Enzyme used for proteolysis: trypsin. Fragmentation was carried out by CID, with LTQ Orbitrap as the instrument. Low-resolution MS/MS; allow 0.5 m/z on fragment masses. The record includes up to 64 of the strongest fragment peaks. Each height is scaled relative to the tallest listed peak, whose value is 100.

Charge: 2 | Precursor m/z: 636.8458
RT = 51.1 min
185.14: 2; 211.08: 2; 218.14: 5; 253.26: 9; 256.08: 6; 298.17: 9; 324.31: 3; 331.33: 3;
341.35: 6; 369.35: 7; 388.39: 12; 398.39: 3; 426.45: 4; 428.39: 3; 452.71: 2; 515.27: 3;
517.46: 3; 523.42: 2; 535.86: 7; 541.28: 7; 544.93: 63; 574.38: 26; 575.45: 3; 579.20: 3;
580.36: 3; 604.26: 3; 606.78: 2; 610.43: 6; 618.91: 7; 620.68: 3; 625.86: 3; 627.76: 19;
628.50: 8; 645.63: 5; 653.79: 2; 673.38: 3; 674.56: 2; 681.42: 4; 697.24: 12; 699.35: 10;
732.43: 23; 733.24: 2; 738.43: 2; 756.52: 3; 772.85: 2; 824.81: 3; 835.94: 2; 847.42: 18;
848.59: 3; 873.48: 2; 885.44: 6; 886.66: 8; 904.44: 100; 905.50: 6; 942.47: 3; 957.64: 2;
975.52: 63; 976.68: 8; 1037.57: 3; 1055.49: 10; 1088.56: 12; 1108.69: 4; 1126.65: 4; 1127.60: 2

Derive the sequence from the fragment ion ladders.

Precursor neutral mass is 1271.677 Da (m/z 636.8458, charge state 2+).

y-ion ladder, read starting at the C-terminus, from H2O plus a proton (19.018):
y2 218.14: +199.12 = a gap that may be A + K/Q (this step gives no order)
y3 331.33: +113.19 = L/I
y4 388.39: +57.06 = G
y? 574.38: +185.99 = a gap that may be W, or A + D, or E + G, or S + V (this step gives no order)
y? 732.43: +158.05 = a gap that may be A + S, or G + T (this step gives no order)
y? 847.42: +114.99 = D
y? 904.44: +57.02 = G
y? 975.52: +71.08 = A
y? 1088.56: +113.04 = L/I
MH+ minus the last y ion: 184.12 = a gap that may be A + L/I, or P + S (this step gives no order)

b series | from N-terminus | start H+ (1.007):
b2 185.14: +184.13 = a gap that may be A + L/I, or P + S (this step gives no order)
b3 298.17: +113.03 = L/I
b4 369.35: +71.18 = A
b6 541.28: +171.93 = a gap that may be A + T, or D + G (this step gives no order)
b8 699.35: +158.07 = a gap that may be A + S, or G + T (this step gives no order)
b9 756.52: +57.17 = G
b10 885.44: +128.92 = E
b11 942.47: +57.03 = G
b12 1055.49: +113.02 = L/I
b13 1126.65: +71.16 = A
The gap from the last b ion to the whole peptide (MH+, less water) is 128.02, which corresponds to K/Q

Sequence with mass gaps: [184.13 Da]LAGD[158.07 Da]GEGLA(K/Q). L = Leu or Ile.

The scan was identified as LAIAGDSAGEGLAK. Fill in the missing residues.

184.13 = LA (calculated 184.121)
158.07 = SA (calculated 158.069)
The peptide's calculated mass is 1271.672 Da.

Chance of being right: 0.99
What each peak is:
185.14  b2
218.14  y2
298.17  b3
331.33  y3
341.35  a4
369.35  b4
388.39  y4
452.71  y10^2
523.42  b6-H2O
541.28  b6
544.93  y12^2
574.38  y6
575.45  y6 iso1
580.36  y13^2
627.76  parent-H2O^2
681.42  b8-H2O
699.35  b8
732.43  y8
733.24  y8 iso1
738.43  b9-H2O
756.52  b9
847.42  y9
848.59  y9 iso1
885.44  b10
904.44  y10
905.50  y10 iso1
942.47  b11
975.52  y11
976.68  y11 iso1
1037.57  b12-H2O
1055.49  b12
1088.56  y12
1126.65  b13
1127.60  b13 iso1